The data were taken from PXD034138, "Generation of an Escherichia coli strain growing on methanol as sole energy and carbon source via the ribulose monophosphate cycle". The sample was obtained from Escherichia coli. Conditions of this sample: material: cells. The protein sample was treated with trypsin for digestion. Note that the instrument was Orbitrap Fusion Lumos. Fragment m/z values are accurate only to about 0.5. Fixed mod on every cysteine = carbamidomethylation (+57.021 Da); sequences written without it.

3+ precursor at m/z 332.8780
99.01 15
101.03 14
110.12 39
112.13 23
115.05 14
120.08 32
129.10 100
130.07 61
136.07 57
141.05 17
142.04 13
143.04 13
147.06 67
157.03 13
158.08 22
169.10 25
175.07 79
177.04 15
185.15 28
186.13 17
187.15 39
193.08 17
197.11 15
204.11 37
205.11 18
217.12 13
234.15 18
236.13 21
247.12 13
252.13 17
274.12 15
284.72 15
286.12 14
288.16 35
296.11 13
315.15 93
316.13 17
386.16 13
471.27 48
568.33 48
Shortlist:
1) ITTLPPAKR	99%
Modifications: none
Mass error: -0.6 ppm
Intensity explained: 30%
Species: Escherichia coli
Marked peaks: 157.03 is y1-18; 158.08 is y1-17 or y4^3; 175.07 is y1; 187.15 is a2; 197.11 is b2-18; 236.13 is y4^2; 284.72 is y5^2; 286.12 is y2-17; 288.16 is a3; 471.27 is y4; 568.33 is y5